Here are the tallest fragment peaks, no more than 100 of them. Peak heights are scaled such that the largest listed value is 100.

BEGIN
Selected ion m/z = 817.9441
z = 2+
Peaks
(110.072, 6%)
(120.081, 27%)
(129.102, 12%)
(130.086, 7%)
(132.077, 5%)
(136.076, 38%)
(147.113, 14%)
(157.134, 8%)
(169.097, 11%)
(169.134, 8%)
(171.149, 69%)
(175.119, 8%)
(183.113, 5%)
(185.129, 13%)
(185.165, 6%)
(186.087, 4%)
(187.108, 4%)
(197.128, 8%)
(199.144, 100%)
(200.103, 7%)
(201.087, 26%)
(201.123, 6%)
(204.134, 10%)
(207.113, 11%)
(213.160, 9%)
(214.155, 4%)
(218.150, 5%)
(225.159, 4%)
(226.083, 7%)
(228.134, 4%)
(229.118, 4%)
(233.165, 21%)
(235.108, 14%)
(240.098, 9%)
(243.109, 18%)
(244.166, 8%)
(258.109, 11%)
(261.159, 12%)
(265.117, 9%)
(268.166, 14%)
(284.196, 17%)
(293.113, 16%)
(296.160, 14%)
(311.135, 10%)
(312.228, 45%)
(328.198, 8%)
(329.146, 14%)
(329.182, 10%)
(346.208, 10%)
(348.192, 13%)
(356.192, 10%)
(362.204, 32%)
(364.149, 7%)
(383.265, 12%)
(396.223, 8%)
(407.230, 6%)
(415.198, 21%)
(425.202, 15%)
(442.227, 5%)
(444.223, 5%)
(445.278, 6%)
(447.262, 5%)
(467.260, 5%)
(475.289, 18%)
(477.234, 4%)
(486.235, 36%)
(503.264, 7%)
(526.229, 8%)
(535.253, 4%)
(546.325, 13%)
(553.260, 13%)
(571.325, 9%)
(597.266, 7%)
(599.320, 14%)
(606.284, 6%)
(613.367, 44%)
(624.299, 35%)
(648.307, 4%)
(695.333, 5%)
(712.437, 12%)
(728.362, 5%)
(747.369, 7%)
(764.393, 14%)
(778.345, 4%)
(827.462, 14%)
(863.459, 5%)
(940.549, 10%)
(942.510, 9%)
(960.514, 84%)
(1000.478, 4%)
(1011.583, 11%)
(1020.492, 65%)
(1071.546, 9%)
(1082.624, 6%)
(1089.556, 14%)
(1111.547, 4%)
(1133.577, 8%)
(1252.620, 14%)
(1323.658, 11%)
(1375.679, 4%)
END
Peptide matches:
1. [Gln->pyro-Glu]-QLAEQAALDVPAVQAK	99%
Molecular formula: C72H119N19O24 | Calculated mass: 1633.8675 Da | Mass error: +3.7 ppm | Share of listed intensity explained: 24% | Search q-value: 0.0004 | Measured neutral mass: 1633.874 Da | Order not shown by the fragments: Q1-A3, P11-A12
Interpreted peaks:
147.113: y1
218.150: y2
346.208: y3
445.278: y4
613.367: y6
712.437: y7
827.462: y8
940.549: y9
1011.583: y10
1082.624: y11
296.160: b3
425.202: b4
553.260: b5
624.299: b6
695.333: b7
129.102: y1-18
130.086: y1-17
201.123: y2-17
328.198: y3-18
329.182: y3-17
207.113: b2-18
535.253: b5-18
606.284: b6-18
197.128: a2
268.166: a3
311.135: int AEQ-18
329.146: int AEQ
396.223: int PAVQ
442.227: int LAEQ
467.260: int PAVQA

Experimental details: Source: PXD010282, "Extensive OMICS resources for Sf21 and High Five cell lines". Species listed for the study: Spodoptera frugiperda and Trichoplusia ni. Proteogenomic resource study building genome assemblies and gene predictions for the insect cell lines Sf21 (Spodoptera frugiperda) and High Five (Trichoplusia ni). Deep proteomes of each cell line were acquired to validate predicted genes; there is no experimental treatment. Experimental condition: strain: Sf21; material: cells; extract: tryptic peptides, high pH reversed-phase prefractionated; method: MaxQuant Andromeda peak list, HCD FTMS. Enzyme used for proteolysis: trypsin. Fragment m/z values are singly charged equivalents where a charge could be assigned, and as recorded otherwise.